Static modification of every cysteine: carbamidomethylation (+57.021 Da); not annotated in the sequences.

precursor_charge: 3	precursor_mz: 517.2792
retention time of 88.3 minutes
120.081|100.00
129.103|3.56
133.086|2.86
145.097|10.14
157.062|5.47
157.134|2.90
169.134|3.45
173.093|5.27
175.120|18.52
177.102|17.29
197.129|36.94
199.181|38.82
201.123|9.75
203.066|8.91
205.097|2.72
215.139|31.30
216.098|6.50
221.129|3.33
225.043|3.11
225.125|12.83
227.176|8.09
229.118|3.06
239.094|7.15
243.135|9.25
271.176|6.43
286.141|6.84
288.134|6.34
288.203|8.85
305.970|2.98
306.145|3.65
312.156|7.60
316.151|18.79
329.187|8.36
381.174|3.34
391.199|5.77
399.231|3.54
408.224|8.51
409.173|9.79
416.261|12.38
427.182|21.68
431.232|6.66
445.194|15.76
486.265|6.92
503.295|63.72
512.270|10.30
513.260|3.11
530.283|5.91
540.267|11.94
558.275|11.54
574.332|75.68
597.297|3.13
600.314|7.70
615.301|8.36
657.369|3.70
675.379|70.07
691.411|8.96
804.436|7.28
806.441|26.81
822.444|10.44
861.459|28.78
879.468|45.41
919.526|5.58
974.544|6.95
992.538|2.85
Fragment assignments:
175.120,y1
288.203,y2
416.261,y3
503.295,y4
574.332,y5
675.379,y6
822.444,y7
879.468,y8
243.135,b2
445.194,b4
558.275,b5
271.176,y2-NH3
399.231,y3-NH3
486.265,y4-NH3
657.369,y6-H2O
329.187,y6-H2O++
804.436,y7-H2O
861.459,y8-H2O
431.232,y8-H2O++
974.544,y9-H2O
225.125,b2-H2O
312.156,b3-H2O
427.182,b4-H2O
540.267,b5-H2O
215.139,a2
530.283,a5
145.097,int TA-CO
173.093,int TA
177.102,int GF-CO
199.181,int II-CO
201.123,int LS
203.066,int SD
205.097,int GF
216.098,int SQ
227.176,int II
229.118,int DI
288.134,int GFT-H2O
306.145,int GFT
316.151,int LSD
120.081,Imm-F
Peptide call: ELSDIIGFTASQIR
Probability correct: 99%
Modifications: none; Chemical formula: C68H112N18O23; Error: +0.6 ppm; Cleavages seen: 11 of 13; Stretches of unproven order: E1-L2, S3-D4

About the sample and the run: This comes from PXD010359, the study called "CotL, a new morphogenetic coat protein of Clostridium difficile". Sample species: Clostridioides difficile 630. Sample details: strain: 630; material: spores; extract: total spore proteins, urea 8 M. The proteins underwent trypsin digestion. Spectra were recorded on Q Exactive HF using HCD fragmentation.